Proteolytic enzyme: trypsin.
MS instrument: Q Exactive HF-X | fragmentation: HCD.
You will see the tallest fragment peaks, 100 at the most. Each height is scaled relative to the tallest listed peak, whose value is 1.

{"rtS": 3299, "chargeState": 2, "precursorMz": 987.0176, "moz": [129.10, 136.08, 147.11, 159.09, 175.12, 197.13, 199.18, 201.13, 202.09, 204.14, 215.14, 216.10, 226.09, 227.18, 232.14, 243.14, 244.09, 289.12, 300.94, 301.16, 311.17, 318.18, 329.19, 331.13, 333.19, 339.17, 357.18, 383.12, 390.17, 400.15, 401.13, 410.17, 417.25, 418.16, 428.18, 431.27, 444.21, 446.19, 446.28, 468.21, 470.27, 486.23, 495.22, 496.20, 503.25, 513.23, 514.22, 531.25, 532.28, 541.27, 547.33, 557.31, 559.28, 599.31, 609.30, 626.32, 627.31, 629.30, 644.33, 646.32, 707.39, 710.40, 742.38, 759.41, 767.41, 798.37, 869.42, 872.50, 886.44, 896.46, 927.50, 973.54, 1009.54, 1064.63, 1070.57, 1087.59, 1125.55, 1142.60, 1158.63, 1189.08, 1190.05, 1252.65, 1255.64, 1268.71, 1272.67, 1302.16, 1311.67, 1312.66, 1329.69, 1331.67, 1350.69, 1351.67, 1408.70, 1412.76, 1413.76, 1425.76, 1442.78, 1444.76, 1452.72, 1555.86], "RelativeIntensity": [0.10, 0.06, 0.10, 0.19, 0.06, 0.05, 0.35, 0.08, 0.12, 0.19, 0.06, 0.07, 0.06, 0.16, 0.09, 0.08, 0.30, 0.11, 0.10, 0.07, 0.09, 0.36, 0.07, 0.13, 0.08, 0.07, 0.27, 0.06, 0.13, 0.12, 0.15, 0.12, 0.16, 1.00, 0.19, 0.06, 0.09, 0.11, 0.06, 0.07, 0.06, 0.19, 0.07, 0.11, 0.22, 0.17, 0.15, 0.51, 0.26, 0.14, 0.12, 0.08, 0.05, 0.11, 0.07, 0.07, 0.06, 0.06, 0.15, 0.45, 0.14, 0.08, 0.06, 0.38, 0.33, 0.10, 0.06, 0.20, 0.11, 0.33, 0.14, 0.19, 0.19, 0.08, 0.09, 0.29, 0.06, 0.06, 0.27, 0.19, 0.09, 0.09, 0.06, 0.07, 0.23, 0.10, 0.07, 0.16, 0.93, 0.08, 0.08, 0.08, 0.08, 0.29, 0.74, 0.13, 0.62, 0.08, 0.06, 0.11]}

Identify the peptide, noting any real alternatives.
SSNEILGNANTLLNDVNGK 0.99

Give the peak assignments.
{"y1": 147.11, "y2": 204.14, "y3": 318.18, "y4": 417.25, "y5": 532.28, "y6": 646.32, "y7": 759.41, "y8": 872.50, "y9": 973.54, "y10": 1087.59, "y11": 1158.63, "y12": 1272.67, "y13": 1329.69, "y14": 1442.78, "y15": 1555.86, "b3": 289.12, "b4": 418.16, "b5": 531.25, "b6": 644.33, "b9": 886.44, "y1-H2O": 129.10, "y3-NH3": 301.16, "y6-NH3": 629.30, "y7-NH3": 742.38, "y10-NH3": 1070.57, "y12-NH3": 1255.64, "y13-NH3": 1312.66, "y14-NH3": 1425.76, "b4-H2O": 400.15, "b4-NH3": 401.13, "b5-H2O": 513.23, "b5-NH3": 514.22, "b6-H2O": 626.32, "b6-NH3": 627.31, "b8-NH3": 798.37, "b9-NH3": 869.42, "a4": 390.17, "a5": 503.25, "internal TL-H2O": 197.13, "internal IL-CO": 199.18, "internal SN": 202.09, "internal TL": 215.14, "internal NT": 216.10, "internal NE-H2O": 226.09, "internal IL": 227.18, "internal EI": 243.14, "internal NE": 244.09, "internal NTL-H2O": 311.17, "internal NTL": 329.19, "internal SNE": 331.13, "internal NEI-H2O": 339.17, "internal NEI": 357.18, "internal SNEI": 444.21, "internal NEIL": 470.27}

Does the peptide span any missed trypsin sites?
The peptide contains none.